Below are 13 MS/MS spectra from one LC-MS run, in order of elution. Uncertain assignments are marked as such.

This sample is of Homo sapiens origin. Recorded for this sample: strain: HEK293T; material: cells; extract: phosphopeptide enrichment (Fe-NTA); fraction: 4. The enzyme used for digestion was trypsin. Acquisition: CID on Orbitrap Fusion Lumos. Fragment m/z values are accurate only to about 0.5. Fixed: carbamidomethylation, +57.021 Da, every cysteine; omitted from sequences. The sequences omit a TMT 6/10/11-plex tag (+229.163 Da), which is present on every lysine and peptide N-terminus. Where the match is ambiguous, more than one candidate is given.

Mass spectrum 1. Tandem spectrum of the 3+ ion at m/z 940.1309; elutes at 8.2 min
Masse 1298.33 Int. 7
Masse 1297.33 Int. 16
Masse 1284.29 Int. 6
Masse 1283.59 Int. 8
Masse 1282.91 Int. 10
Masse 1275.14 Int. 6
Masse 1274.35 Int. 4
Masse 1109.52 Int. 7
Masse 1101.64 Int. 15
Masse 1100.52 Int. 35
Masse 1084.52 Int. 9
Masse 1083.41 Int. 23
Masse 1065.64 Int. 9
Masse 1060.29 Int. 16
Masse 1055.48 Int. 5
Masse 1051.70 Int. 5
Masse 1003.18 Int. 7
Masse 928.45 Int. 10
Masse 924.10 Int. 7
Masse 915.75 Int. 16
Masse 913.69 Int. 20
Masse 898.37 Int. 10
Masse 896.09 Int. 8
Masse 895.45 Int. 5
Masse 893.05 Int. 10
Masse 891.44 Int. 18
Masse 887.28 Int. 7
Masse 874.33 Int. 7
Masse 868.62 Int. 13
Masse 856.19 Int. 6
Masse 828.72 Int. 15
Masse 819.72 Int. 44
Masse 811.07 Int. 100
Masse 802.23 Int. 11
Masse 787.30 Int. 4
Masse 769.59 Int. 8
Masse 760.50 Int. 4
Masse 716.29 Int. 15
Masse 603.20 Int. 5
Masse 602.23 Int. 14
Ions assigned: 716.29 y4, 787.30 y5, 874.33 y6, 1100.52 y8, 868.62 y11++, 602.23 b3, 1083.41 b7, 769.59 b9++, 1060.29 y15-H3PO4++, 760.50 b9-H2O++, 811.07 b10-H3PO4++, 924.10 b12-H3PO4++, 1003.18 b14-H3PO4++, 1051.70 b15-H3PO4++, 1055.48 a7, 819.72 y10++ or y11-H3PO4++, 603.20 b3 iso1, 1084.52 b7 iso1, 1101.64 y8 iso1
Best match: QEDTENHPKT(ph)PESAPENK
Confidence: 0.90
Other candidates: QEDT(ph)ENHPKTPESAPENK 0.10
The site of the modification is ambiguous.
PTMs: phosphorylation on T10

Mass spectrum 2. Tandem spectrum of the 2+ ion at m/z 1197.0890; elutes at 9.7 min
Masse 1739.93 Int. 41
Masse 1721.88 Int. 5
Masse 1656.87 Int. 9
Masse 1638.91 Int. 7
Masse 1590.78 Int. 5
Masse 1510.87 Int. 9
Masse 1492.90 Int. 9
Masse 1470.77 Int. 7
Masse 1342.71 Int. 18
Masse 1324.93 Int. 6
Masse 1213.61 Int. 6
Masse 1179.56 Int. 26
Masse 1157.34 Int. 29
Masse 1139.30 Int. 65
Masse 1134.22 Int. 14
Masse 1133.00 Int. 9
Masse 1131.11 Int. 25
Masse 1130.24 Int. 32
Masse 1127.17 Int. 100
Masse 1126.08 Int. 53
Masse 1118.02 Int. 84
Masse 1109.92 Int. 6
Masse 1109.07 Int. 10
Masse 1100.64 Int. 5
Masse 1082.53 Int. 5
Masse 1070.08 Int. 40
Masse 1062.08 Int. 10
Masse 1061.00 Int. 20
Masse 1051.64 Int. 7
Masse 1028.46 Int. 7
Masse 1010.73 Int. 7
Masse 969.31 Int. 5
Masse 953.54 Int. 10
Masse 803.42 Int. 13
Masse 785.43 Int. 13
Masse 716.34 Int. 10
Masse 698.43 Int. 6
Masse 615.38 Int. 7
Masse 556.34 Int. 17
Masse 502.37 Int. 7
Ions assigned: 556.34 y4, 1051.64 y8, 1590.78 y13, 502.37 b3, 615.38 b4, 716.34 b5, 803.42 b6, 1028.46 b8, 1213.61 b10, 1342.71 b11, 1470.77 b12, 1656.87 b14, 953.54 y8-H3PO4, 1492.90 y13-H3PO4, 698.43 b5-H2O, 785.43 b6-H2O, 1010.73 b8-H2O, 1638.91 b14-H2O, 1739.93 b15-H3PO4, 1061.00 b18-H3PO4++
Best match: QGSITSPQANEQSVT(ph)PQRR
Confidence: 0.90
Other candidates: QGSITSPQANEQS(ph)VTPQRR 0.10
The site of the modification is ambiguous.
PTMs: phosphorylation on T15
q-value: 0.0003

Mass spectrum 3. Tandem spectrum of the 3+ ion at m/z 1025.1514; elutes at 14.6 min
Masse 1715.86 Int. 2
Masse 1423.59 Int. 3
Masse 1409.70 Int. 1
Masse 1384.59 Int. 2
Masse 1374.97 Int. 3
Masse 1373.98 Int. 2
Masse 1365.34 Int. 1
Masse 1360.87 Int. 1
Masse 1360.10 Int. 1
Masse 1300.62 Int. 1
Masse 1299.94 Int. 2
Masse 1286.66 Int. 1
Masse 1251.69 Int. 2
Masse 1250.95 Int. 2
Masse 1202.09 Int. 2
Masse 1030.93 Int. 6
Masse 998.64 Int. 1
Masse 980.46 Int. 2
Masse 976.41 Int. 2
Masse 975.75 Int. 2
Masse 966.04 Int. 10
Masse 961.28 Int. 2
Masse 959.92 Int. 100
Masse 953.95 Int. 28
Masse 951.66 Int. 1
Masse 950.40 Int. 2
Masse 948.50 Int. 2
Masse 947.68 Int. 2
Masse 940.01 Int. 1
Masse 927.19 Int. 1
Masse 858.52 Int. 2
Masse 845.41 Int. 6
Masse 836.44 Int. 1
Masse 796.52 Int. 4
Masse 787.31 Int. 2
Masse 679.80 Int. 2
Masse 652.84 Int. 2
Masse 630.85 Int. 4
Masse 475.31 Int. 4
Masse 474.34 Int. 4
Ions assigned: 475.31 y2, 474.34 y4++, 679.80 y7++, 845.41 y10++, 1384.59 b8, 630.85 y7-H3PO4++, 796.52 y10-H3PO4++, 1286.66 b8-H3PO4
Best match: S(ph)GKNSQEDSEDS(ph)EDKDVK
Confidence: 0.60
Other candidates: SGKNS(ph)QEDSEDS(ph)EDKDVK 0.15; SGKNSQEDS(ph)EDS(ph)EDKDVK 0.10
The site of the modification is ambiguous.

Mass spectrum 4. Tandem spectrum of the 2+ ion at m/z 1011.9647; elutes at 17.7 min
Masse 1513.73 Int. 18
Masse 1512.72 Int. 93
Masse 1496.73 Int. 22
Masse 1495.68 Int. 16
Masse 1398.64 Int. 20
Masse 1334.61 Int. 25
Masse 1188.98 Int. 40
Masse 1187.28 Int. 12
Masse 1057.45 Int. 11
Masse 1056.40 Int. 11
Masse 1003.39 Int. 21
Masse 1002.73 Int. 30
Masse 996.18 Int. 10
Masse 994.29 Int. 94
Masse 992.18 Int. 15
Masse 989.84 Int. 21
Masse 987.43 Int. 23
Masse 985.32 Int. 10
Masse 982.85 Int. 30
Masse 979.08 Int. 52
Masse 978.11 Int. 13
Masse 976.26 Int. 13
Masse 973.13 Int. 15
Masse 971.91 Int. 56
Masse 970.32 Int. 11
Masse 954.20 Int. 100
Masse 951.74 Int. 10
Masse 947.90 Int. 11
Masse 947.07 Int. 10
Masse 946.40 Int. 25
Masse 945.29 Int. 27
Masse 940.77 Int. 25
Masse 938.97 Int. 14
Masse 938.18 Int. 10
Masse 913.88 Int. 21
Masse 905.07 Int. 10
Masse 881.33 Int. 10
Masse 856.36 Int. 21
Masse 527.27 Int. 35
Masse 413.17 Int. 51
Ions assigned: 527.27 y5, 856.36 y8, 1056.40 y10, 1512.72 y14, 1496.73 b11, 413.17 b2-H3PO4, 1398.64 b11-H3PO4 or y13-NH3, 1495.68 b12-H3PO4 or y14-NH3, 1002.73 p-H2O++, 1513.73 y14 iso1
Best match: NS(ph)PNNMSLSNQPGTPR
Confidence: 0.90
Other candidates: none
PTMs: phosphorylation on S2
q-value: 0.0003

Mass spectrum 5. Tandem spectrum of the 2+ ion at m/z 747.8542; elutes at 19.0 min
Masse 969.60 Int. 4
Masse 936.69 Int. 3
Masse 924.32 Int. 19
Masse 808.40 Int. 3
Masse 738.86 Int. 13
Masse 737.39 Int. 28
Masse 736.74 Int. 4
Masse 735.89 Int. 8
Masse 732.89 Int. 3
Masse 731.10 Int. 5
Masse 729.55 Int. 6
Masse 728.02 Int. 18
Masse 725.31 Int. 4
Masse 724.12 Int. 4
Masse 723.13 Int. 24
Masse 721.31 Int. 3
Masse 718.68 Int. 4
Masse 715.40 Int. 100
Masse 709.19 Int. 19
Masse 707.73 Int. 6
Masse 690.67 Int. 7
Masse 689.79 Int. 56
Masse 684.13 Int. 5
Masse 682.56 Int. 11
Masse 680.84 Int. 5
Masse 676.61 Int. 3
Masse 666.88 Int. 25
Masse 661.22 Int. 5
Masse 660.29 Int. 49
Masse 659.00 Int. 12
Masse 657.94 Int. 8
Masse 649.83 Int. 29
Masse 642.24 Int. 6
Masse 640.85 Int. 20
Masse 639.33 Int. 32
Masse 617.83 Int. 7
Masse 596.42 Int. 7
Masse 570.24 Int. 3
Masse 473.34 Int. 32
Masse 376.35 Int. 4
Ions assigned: 376.35 y1, 473.34 y2, 737.39 y4, 639.33 y4-H3PO4, 660.29 b4-H3PO4, 924.32 b6-H3PO4, 738.86 p-H2O++, 661.22 b4-H3PO4 iso1
Best match: M(ox)IST(ph)PS(ph)PK
Confidence: 0.60
Other candidates: M(ox)IS(ph)TPS(ph)PK 0.30
The site of the modification is ambiguous.

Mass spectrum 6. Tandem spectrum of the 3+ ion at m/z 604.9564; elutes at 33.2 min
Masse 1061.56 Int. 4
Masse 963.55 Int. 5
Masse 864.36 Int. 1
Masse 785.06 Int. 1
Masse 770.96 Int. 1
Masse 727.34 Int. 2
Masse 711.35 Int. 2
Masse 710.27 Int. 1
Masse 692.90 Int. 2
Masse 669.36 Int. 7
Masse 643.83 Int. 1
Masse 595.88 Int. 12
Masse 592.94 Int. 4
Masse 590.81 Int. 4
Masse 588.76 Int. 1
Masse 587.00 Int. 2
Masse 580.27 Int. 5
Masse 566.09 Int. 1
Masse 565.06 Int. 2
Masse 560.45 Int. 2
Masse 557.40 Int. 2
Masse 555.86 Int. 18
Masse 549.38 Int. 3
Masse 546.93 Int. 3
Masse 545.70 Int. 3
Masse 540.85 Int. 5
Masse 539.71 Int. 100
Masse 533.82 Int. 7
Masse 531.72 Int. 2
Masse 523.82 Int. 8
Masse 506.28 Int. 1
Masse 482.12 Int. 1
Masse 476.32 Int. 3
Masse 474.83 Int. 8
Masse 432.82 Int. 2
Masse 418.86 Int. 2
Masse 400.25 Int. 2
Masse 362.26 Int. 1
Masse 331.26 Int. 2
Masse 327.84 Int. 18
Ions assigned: 327.84 y5++, 523.82 y8++, 400.25 b2, 474.83 y8-H3PO4++, 669.36 b5-H3PO4, 1061.56 b8-H3PO4
Best match: GLSLS(ph)PQS(ph)PPERR
Confidence: 0.65
Other candidates: GLS(ph)LSPQS(ph)PPERR 0.30
The site of the modification is ambiguous.

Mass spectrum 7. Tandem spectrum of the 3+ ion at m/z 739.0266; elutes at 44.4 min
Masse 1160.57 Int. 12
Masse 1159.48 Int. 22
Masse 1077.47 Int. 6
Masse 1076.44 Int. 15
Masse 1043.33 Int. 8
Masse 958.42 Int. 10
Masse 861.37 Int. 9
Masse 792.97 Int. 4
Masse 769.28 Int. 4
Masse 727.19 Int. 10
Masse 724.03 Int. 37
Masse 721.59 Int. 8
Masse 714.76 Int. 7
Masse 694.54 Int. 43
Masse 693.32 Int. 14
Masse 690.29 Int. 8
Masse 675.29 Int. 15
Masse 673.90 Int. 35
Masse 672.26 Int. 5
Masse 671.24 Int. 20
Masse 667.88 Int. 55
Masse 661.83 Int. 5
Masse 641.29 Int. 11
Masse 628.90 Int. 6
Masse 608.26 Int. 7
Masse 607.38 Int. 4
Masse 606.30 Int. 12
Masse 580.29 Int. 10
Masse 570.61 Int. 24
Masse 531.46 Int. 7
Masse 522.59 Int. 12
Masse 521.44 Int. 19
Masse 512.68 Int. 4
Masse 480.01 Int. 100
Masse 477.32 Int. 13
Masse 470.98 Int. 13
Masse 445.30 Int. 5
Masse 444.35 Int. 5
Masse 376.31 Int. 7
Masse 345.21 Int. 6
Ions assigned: 376.31 y1, 477.32 y2, 606.30 y3, 693.32 y4, 861.37 y6, 958.42 y7, 570.61 y8++, 724.03 y11++, 769.28 b5, 1076.44 b8, 521.44 y8-H3PO4++, 714.76 y11-H2O++, 671.24 b5-H3PO4, 1159.48 b9-H3PO4, 580.29 b9-H3PO4++, 628.90 b10-H3PO4++, 480.01 y7++ or a2, 675.29 y10++ or y4-H2O, 607.38 y3 iso1, 672.26 b5-H3PO4 iso1, 1077.47 b8 iso1, 1160.57 b9-H3PO4 iso1
Best match: T(ph)PSSSPPIT(ph)PPASETK
Confidence: 0.40
Other candidates: TPS(ph)SSPPIT(ph)PPASETK 0.25; TPSSS(ph)PPIT(ph)PPASETK 0.25; TPSS(ph)SPPIT(ph)PPASETK 0.10
The site of the modification is ambiguous.

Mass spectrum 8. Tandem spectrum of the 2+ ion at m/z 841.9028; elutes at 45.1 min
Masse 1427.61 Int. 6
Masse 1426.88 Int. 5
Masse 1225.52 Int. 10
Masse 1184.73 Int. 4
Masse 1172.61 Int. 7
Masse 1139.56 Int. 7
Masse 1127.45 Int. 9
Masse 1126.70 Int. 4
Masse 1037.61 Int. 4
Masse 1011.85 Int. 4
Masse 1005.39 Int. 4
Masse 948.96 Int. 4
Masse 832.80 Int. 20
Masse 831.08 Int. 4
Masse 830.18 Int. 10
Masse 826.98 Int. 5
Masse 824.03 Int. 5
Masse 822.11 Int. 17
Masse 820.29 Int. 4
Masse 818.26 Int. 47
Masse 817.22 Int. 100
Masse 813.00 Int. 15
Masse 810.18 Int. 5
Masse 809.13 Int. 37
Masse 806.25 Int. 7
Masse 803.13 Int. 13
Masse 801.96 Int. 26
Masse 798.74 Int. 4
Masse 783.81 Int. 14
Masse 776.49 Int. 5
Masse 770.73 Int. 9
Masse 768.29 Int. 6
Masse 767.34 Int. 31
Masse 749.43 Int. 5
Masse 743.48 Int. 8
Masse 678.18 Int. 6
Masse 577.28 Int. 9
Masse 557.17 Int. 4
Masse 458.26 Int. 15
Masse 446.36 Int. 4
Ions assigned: 458.26 y4, 557.17 y5, 767.34 y7, 1005.39 y9, 446.36 b2, 577.28 b3, 678.18 b4, 1126.70 b8, 1225.52 b9, 1139.56 y11-H3PO4, 1127.45 b9-H3PO4, 1184.73 b10-H3PO4, 832.80 p-H2O++, 768.29 y7 iso1
Best match: SEMTAS(ph)PLVGPER
Confidence: 0.99
Other candidates: none
PTMs: phosphorylation on S6
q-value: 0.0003

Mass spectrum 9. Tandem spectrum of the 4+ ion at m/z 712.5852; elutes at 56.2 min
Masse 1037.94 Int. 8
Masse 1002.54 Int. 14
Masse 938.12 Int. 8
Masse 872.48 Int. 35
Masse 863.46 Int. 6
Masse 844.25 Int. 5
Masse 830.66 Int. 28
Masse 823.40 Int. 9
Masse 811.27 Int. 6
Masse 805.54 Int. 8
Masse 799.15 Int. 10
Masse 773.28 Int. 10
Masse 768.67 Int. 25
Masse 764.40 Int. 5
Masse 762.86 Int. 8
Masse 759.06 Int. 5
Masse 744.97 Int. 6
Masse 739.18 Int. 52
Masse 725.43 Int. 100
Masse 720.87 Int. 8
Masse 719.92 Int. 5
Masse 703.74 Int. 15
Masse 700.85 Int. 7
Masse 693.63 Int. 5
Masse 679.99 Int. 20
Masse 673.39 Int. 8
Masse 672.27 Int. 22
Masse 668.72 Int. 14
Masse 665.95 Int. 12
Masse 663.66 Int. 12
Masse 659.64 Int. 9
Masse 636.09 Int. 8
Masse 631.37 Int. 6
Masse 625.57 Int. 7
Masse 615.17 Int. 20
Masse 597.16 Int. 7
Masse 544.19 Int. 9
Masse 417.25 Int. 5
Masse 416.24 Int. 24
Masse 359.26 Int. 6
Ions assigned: 359.26 y3, 416.24 y4, 544.19 y5, 615.17 y6, 672.27 y7, 773.28 y8, 844.25 y9, 631.37 b7++, 764.40 b9++, 872.48 b11++, 938.12 b12++, 1002.54 b13++, 1037.94 b14++, 597.16 y6-H2O, 744.97 y15-H3PO4++, 665.95 b8-H3PO4++, 759.06 b10-H3PO4++, 823.40 b11-H3PO4++, 417.25 y4 iso1, 673.39 y7 iso1
Best match: KMEEEGVS(ph)VSEMEATGAQGPSR
Confidence: 0.85
Other candidates: KMEEEGVSVS(ph)EMEATGAQGPSR 0.10
The site of the modification is ambiguous.
PTMs: phosphorylation on S8

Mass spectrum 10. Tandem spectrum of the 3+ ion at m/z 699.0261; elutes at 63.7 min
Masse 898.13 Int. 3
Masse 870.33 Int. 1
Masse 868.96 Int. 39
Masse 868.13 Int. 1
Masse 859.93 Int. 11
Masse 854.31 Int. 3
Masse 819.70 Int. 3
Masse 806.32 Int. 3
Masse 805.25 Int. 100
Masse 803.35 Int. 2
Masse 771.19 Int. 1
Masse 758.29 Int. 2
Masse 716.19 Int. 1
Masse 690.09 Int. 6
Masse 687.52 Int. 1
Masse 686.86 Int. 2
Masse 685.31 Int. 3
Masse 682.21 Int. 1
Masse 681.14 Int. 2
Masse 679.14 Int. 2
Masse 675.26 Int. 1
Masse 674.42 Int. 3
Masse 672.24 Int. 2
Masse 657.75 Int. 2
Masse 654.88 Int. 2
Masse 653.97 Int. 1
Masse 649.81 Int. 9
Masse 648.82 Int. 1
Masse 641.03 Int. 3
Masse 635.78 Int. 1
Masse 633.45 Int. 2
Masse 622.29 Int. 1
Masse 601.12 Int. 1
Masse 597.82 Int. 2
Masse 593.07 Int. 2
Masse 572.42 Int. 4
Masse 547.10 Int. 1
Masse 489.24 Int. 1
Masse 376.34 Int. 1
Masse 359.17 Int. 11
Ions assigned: 359.17 y3, 803.35 y5, 572.42 y8++, 868.96 b11++, 854.31 b6-H3PO4, 597.82 b9-H3PO4++, 859.93 b11-H2O++
Best match: ILSEVT(ph)PDQSKPEN
Confidence: 0.95
Other candidates: ILS(ph)EVTPDQSKPEN 0.05
The site of the modification is ambiguous.
PTMs: phosphorylation on T6

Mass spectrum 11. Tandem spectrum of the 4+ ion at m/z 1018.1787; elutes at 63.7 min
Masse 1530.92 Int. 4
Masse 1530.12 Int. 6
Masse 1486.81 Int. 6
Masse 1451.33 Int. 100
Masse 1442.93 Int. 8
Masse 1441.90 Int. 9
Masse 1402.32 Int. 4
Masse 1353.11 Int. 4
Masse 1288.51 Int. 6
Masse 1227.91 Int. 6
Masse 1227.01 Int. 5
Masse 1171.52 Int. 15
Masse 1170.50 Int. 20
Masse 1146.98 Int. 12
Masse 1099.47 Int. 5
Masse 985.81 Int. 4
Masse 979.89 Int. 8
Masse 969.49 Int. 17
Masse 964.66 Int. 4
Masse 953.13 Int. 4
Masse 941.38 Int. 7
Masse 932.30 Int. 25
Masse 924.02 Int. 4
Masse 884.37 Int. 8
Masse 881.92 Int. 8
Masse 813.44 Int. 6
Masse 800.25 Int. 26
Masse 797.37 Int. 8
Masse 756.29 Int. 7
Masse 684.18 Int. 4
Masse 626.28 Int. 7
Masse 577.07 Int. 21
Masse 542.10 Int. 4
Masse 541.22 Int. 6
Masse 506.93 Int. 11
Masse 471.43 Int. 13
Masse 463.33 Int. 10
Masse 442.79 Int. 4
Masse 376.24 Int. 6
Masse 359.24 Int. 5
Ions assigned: 376.24 y1, 463.33 y2, 626.28 y3, 797.37 y5, 800.25 y12++, 932.30 y14++, 756.29 b5, 813.44 b6, 884.37 b7, 941.38 b8, 471.43 b8++, 506.93 b9++, 1099.47 b10, 1170.50 b11, 1451.33 b26++, 1353.11 y22-H3PO4++, 1171.52 b11 iso1
Best match: EPGGWGAGASAPVEDDS(ph)DAETYGEENDEQGNYSK
Confidence: 0.40
Other candidates: EPGGWGAGASAPVEDDSDAET(ph)YGEENDEQGNYSK 0.35; EPGGWGAGASAPVEDDSDAETY(ph)GEENDEQGNYSK 0.10
The site of the modification is ambiguous.

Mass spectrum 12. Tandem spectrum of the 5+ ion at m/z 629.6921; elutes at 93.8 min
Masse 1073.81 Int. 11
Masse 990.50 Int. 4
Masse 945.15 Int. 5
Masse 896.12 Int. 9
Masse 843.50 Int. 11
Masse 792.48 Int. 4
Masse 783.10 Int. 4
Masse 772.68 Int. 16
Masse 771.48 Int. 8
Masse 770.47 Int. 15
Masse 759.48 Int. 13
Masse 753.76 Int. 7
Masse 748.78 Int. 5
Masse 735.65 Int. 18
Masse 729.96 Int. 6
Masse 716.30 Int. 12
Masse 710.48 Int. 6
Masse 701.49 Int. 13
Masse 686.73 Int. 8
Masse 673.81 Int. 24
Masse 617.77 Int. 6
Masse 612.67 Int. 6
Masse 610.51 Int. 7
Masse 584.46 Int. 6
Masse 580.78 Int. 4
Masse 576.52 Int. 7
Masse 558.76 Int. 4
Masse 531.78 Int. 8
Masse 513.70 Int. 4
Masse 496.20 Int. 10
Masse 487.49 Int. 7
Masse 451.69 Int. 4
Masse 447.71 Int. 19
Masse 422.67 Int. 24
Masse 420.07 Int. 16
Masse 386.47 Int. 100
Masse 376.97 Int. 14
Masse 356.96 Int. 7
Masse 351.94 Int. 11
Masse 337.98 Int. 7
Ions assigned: 447.71 y2, 576.52 y3, 673.81 y4, 770.47 y5, 451.69 y6++, 701.49 b5, 772.68 b6, 843.50 b7, 422.67 b7++, 496.20 b8++, 612.67 b4-H2O, 896.12 b15-H3PO4++, 1073.81 b18-H3PO4++, 771.48 y5 iso1
Best match: TLSVAAAFNEDEDS(ph)EPEEMPPEAK
Confidence: 0.90
Other candidates: none
PTMs: phosphorylation on S14
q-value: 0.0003

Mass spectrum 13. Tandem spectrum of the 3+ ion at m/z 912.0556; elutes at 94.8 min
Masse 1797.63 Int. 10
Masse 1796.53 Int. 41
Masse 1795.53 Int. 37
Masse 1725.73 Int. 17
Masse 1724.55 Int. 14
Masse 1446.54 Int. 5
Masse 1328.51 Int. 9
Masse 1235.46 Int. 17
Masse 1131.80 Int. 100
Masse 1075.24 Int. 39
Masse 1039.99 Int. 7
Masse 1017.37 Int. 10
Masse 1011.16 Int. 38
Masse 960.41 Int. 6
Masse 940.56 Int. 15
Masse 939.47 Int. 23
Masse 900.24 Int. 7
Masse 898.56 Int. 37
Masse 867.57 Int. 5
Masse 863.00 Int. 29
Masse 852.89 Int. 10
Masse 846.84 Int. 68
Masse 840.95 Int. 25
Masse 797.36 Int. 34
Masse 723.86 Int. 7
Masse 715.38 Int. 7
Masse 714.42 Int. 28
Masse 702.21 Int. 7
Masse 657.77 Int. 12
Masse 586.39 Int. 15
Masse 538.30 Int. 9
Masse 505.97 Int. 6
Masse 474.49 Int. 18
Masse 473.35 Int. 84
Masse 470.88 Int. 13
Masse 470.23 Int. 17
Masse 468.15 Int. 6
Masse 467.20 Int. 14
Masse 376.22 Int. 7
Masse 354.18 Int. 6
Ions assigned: 376.22 y1, 473.35 y2, 586.39 y3, 714.42 y5, 939.47 y8, 505.97 y9++, 1446.54 b9, 723.86 b9++, 797.36 b10++, 1724.55 b11, 863.00 b11++, 1795.53 b12, 898.56 b12++, 1011.16 b15++, 1075.24 b17++, 1131.80 b18++, 470.23 y8++ or b6-H3PO4++, 474.49 y2 iso1, 715.38 y5 iso1, 940.56 y8 iso1, 1725.73 b11 iso1, 1796.53 b12 iso1
Best match: DNDS(ph)ES(ph)DYMFMAPGAGAIPK
Confidence: 0.75
Other candidates: DNDS(ph)ESDY(ph)MFMAPGAGAIPK 0.10; DNDSES(ph)DY(ph)MFMAPGAGAIPK 0.05
The site of the modification is ambiguous.